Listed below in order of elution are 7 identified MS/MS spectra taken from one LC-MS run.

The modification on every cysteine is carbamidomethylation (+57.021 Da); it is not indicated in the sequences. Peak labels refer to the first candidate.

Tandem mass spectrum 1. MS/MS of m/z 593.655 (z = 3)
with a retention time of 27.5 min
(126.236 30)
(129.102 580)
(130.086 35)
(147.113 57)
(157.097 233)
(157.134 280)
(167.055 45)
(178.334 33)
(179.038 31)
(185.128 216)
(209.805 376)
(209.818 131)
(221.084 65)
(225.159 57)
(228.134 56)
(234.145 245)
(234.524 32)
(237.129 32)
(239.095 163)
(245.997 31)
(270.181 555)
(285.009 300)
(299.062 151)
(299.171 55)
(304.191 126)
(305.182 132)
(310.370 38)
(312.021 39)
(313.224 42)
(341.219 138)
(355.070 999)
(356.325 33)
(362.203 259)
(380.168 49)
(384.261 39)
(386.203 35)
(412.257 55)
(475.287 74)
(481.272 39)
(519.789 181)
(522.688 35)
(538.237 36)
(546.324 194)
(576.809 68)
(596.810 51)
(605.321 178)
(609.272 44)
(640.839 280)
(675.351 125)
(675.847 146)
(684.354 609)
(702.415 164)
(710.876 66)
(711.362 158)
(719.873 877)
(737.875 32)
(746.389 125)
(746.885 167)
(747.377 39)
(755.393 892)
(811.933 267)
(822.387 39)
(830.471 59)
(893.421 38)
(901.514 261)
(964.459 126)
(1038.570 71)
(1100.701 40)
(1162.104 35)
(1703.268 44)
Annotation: 129.10 is a2, 130.09 is y1-NH3, 147.11 is y1, 157.10 is b2, 157.13 is int. IA-CO, 185.13 is int. IA, 228.13 is int. GVA, 234.15 is y2, 270.18 is b3, 305.18 is y3, 313.22 is a4, 341.22 is b4, 362.20 is y4, 380.17 is int. AGNH, 384.26 is a5, 412.26 is b5, 475.29 is y5, 481.27 is b6-H2O, 519.79 is y11(2+), 546.32 is y6, 576.81 is y12(2+), 596.81 is y13-NH3(2+), 605.32 is y13(2+), 640.84 is y14(2+), 675.35 is y15-H2O(2+), 675.85 is y15-NH3(2+), 684.35 is y15(2+), 702.42 is y8, 711.36 is y16-NH3(2+), 719.87 is y16(2+), 746.39 is y17-H2O(2+), 746.89 is y17-NH3(2+), 755.39 is y17(2+), 811.93 is y18(2+), 830.47 is y9, 901.51 is y10, 1038.57 is y11
Proposed peptide: GVIAASAGNHAQGVALGASK
Posterior probability: 0.99

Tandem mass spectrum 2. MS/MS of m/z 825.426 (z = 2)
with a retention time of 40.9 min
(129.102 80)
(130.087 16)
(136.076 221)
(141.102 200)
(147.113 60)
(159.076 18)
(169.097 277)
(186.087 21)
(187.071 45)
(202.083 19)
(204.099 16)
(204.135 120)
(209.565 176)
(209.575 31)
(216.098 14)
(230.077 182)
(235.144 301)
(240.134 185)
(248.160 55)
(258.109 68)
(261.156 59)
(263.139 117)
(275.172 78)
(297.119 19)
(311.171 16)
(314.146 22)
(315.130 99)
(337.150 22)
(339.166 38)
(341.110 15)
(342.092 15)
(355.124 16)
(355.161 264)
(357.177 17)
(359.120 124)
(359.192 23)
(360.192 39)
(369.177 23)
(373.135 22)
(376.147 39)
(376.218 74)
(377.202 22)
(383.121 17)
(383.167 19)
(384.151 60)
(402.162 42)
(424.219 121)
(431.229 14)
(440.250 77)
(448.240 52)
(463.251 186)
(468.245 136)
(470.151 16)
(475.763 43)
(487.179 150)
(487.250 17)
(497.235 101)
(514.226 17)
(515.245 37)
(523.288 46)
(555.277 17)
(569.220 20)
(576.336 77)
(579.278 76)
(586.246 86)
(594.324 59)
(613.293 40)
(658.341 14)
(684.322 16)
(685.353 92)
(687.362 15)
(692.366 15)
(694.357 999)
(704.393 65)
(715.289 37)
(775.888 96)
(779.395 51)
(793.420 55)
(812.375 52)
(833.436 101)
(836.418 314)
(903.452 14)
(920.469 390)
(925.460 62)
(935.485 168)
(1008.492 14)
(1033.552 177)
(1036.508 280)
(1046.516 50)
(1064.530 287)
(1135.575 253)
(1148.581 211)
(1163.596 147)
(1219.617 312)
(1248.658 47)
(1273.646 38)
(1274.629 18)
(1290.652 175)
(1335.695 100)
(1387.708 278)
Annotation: 129.10 is y1-H2O, 130.09 is y1-NH3, 136.08 is imm(Y), 141.10 is int. PA-CO, 147.11 is y1, 159.08 is int. AD-CO, 169.10 is int. PA, 187.07 is int. AD, 204.14 is y2, 235.14 is a2, 240.13 is int. PAA, 258.11 is int. EQ, 263.14 is b2, 275.17 is y3, 355.16 is int. PAAD, 359.19 is y4-NH3, 360.19 is b3, 376.22 is y4, 431.23 is b4, 463.25 is y5, 468.25 is int. PAADL, 555.28 is int. PAADLS, 576.34 is y6, 685.35 is y14-H2O(2+), 687.36 is y7-NH3, 694.36 is y14(2+), 704.39 is y7, 775.89 is y15(2+), 833.44 is y8, 920.47 is y9, 1033.55 is y10, 1148.58 is y11, 1219.62 is y12, 1274.63 is b12, 1290.65 is y13, 1387.71 is y14
Proposed peptide: VYPAADLSEQISTAGK
Posterior probability: 0.99

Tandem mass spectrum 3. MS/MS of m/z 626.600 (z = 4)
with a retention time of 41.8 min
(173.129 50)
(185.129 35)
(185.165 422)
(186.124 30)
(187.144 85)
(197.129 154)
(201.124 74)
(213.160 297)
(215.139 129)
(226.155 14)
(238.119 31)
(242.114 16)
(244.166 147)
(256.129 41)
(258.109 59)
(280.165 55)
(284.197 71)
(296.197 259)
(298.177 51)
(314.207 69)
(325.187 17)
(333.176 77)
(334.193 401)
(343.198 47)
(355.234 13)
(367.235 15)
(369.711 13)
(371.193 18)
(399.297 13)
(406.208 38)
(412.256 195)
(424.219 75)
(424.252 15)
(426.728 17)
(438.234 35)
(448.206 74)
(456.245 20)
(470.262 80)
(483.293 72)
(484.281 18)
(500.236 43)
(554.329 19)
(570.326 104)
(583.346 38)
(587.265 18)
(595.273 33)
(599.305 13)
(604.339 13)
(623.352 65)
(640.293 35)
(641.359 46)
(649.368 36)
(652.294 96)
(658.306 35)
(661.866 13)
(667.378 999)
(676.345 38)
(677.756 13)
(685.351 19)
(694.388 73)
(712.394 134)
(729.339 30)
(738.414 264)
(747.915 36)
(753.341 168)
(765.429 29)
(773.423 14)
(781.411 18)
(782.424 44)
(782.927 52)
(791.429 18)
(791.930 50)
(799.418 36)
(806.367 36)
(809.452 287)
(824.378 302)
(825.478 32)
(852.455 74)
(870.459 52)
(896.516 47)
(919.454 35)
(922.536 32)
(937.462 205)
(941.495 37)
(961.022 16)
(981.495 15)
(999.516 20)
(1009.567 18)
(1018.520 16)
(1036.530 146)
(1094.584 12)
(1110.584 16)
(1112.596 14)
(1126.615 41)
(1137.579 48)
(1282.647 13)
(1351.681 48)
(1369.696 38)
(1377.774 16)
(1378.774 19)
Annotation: 173.13 is int. VT-CO, 185.13 is int. IA, 185.17 is a2, 186.12 is int. GK, 197.13 is int. PV, 201.12 is int. VT, 213.16 is b2, 226.16 is y2-H2O, 238.12 is int. APS-H2O, 244.17 is y2, 256.13 is int. APS, 258.11 is int. AAD, 284.20 is b3, 298.18 is y3-NH3, 325.19 is y7-H2O(2+), 334.19 is y7(2+), 343.20 is int. ASIA, 355.23 is b4, 369.71 is y8(2+), 371.19 is int. AADI, 412.26 is y4, 424.22 is int. PSAPA, 456.25 is int. PVTAS, 470.26 is b5, 483.29 is y5, 570.33 is y6, 583.35 is b6, 649.37 is y7-H2O, 661.87 is b14(2+), 667.38 is y7, 712.39 is b7, 738.41 is y8, 747.92 is b16(2+), 781.41 is b8-H2O, 782.42 is b17-H2O(2+), 782.93 is b17-H2O(2+)+i, 791.43 is b17(2+), 799.42 is b8, 809.45 is y9, 852.46 is b9-H2O, 870.46 is b9, 922.54 is y10, 941.50 is b10, 961.02 is y21(2+), 1009.57 is y11, 1126.62 is b12, 1377.77 is y15, 1378.77 is y15+i
Proposed peptide: IVAADIESAAGKPVTASIAAPSAPAPK
Posterior probability: 0.99

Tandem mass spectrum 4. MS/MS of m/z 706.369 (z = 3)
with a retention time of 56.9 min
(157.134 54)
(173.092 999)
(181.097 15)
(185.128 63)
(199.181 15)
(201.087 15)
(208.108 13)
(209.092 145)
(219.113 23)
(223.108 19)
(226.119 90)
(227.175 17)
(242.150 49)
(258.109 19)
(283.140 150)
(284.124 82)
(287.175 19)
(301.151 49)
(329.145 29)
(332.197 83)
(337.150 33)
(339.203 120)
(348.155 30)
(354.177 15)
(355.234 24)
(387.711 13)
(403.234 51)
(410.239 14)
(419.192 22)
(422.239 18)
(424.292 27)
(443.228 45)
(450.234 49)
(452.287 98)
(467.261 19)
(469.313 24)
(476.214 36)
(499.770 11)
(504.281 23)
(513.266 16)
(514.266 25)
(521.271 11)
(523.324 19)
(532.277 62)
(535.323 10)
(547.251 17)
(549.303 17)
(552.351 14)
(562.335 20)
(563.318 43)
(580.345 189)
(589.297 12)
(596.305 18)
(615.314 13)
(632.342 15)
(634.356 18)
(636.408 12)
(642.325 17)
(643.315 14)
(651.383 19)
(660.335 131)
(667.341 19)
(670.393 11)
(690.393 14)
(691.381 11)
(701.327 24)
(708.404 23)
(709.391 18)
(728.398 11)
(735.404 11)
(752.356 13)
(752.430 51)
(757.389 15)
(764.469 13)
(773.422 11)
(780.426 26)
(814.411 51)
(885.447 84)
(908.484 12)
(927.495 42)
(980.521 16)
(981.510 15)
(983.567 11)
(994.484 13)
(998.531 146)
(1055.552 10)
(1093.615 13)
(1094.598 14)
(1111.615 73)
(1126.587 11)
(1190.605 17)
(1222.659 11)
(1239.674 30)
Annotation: 173.09 is b2, 419.19 is y3, 513.27 is b5, 701.33 is b7, 752.36 is y6, 814.41 is b8, 927.50 is b9, 994.48 is y8, 1190.61 is y10
Proposed peptide: TADKPGMIIPVEISVFEDR
Posterior probability: 0.90

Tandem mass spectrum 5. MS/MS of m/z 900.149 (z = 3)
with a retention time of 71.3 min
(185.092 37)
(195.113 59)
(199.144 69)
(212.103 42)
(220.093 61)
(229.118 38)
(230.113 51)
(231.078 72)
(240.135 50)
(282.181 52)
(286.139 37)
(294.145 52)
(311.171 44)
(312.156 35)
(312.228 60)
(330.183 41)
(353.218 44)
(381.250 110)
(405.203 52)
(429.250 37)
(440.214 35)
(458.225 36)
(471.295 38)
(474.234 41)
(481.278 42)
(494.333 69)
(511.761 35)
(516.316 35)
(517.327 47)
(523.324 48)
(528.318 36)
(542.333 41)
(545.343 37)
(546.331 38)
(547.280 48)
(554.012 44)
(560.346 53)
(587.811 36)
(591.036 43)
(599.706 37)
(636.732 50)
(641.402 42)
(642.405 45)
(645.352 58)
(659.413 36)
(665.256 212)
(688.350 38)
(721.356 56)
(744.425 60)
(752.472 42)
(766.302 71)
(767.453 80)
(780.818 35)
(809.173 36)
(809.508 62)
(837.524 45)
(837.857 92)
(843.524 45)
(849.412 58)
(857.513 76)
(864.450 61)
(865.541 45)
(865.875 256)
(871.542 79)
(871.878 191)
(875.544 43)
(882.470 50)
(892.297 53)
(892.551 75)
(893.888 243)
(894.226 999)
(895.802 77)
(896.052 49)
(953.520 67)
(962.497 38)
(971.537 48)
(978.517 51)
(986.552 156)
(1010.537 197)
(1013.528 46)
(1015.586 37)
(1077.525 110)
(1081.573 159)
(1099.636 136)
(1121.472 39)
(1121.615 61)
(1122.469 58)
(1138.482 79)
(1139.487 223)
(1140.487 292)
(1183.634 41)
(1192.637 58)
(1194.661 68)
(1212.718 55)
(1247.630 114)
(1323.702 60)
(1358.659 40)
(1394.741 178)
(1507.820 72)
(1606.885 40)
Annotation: 688.35 is b7, 721.36 is y7, 849.41 is y8, 864.45 is y17(2+), 962.50 is y9, 971.54 is b10, 1013.53 is y10-CH4SO, 1077.53 is y10, 1121.62 is b12-H2O, 1183.63 is y12-CH4SO, 1247.63 is y12, 1358.66 is y13-NH3
Proposed peptide: TSELSAVGLLPAALQGIDIQAM(+15.99)LDGAK
Posterior probability: 0.90

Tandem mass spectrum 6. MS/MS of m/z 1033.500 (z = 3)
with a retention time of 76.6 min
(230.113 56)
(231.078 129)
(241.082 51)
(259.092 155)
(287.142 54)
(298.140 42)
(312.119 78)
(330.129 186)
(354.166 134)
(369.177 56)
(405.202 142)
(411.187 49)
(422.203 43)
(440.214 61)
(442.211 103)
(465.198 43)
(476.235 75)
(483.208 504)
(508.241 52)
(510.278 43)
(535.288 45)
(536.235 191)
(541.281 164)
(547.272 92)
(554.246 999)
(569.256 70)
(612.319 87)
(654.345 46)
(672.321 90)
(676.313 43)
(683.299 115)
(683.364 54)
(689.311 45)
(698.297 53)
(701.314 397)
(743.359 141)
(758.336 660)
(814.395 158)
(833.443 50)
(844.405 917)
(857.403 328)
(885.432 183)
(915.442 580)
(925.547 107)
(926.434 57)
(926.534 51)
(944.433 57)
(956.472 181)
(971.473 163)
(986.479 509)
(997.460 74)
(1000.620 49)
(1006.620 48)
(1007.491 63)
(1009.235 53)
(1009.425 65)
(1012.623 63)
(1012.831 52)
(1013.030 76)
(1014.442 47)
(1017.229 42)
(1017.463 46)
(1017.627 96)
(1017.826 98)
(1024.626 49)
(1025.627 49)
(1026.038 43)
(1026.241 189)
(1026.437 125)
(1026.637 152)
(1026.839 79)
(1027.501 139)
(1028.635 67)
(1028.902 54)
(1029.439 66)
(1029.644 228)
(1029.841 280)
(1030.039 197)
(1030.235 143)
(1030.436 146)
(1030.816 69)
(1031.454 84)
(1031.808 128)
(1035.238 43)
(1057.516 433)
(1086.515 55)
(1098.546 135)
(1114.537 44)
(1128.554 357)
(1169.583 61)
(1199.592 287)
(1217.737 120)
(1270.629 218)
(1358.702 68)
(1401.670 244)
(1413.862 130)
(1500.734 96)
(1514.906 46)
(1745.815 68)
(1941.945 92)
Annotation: 230.11 is int. SAA, 241.08 is int. EE-H2O, 259.09 is int. EE, 298.14 is int. PAE, 312.12 is int. EEA-H2O, 330.13 is int. EEA, 354.17 is b3, 369.18 is int. APAE, 405.20 is y3, 440.21 is int. PAEAA, 442.21 is int. PVGGM, 465.20 is b4-H2O, 476.24 is y4, 483.21 is b4, 536.24 is b5-H2O, 541.28 is int. PVGGMV, 547.27 is y5, 554.25 is b5, 569.26 is int. PAEAAE, 676.31 is y6, 683.30 is b6-H2O, 701.31 is b6, 758.34 is b7, 844.41 is y8, 857.40 is b8, 915.44 is y9, 926.43 is b9-H2O, 944.43 is b9, 971.47 is y21(2+), 986.48 is y10, 997.46 is b10-H2O, 1027.50 is parent-H2O(3+), 1057.52 is y11, 1086.52 is b11, 1128.55 is y12, 1199.59 is y13, 1270.63 is y14, 1401.67 is y15, 1500.73 is y16, 1745.82 is y19, 1941.95 is y21
Proposed peptide: (-17.03)-QIEEAFGVSAAAPVGGMVMAAAAAAPAEAAEEK
Posterior probability: 0.99

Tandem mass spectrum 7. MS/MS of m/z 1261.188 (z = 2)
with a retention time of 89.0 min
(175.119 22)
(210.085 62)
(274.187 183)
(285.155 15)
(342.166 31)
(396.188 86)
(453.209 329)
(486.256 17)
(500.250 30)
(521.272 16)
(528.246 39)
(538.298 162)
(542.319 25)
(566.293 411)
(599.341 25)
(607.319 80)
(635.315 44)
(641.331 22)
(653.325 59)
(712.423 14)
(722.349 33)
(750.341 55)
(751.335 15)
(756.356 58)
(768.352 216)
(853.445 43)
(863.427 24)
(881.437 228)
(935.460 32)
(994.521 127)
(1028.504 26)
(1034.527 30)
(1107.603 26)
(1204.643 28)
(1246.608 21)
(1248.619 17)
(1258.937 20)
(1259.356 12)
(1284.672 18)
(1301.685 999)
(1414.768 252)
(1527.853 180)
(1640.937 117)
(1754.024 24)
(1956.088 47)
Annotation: 175.12 is y1, 274.19 is y2, 285.16 is int. GVQ, 396.19 is b4, 453.21 is b5, 538.30 is a6, 566.29 is b6, 607.32 is y5, 635.32 is b7-H2O, 653.33 is b7, 722.35 is y6, 750.34 is b8-H2O, 768.35 is b8, 853.45 is a9, 863.43 is b9-H2O, 881.44 is b9, 935.46 is y8, 994.52 is b10, 1034.53 is y9, 1107.60 is b11, 1204.64 is y11, 1301.69 is y12, 1414.77 is y13, 1527.85 is y14, 1640.94 is y15, 1754.02 is y16, 1956.09 is y18
Proposed peptide: (-17.03)-QGVQGISDIIIIPGLVNVDFADVR
Posterior probability: 0.99

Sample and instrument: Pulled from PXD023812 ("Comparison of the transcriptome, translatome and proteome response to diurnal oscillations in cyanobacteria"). Sample species: Synechocystis sp. PCC 6803 substr. GT-I. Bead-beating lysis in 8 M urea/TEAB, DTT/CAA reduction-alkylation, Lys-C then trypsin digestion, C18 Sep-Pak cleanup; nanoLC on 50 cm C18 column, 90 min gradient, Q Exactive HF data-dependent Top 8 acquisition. Experimental condition: strain: PCC 6803 substrain GT-I; material: cells; medium: BG-11; setting: turbidostat photobioreactor, artificial day-night light regime, 7% CO2. For digestion, trypsin was used. Mass spectrometer: Q Exactive HF. Fragmentation method: HCD.